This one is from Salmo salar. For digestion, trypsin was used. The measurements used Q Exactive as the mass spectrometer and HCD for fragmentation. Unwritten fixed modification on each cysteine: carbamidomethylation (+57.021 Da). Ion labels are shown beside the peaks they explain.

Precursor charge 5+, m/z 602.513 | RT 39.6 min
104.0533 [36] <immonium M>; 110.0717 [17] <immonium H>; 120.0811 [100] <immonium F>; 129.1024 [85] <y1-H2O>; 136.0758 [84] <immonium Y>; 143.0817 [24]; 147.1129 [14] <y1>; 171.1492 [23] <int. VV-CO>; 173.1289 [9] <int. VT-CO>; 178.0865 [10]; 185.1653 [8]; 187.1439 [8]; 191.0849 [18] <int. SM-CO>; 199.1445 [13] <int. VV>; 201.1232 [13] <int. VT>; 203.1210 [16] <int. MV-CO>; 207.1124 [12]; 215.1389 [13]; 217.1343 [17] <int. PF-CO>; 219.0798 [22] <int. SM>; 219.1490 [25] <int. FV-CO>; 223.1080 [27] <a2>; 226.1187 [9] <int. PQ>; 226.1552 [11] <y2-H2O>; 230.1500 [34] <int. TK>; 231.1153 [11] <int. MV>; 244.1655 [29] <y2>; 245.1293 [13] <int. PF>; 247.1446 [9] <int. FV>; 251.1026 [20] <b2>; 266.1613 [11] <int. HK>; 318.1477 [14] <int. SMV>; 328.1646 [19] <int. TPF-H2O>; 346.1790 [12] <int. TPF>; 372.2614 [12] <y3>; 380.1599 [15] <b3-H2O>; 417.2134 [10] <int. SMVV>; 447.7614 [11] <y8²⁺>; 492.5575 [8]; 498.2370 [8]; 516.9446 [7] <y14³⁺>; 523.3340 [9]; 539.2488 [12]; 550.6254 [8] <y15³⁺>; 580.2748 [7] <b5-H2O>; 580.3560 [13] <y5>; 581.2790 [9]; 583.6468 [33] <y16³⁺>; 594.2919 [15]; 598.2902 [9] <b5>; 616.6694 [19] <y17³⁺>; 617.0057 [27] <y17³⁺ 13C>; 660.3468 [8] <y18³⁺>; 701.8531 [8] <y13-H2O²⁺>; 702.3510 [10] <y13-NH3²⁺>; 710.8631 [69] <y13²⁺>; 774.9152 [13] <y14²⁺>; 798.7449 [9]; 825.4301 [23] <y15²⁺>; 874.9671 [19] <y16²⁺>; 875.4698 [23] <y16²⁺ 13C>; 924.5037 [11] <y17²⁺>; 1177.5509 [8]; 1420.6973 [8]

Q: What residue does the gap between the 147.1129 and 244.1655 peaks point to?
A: The gap amounts to 97.0526; the matching residue is proline (P) at residue mass 97.0528.

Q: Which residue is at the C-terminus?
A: Lysine, i.e. K.

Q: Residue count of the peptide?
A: The peptide has 27 residues.

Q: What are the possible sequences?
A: YSFVTPFTSMVVTKPQGEDSQVAHKPK, 90%

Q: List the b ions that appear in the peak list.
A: b2 and b5.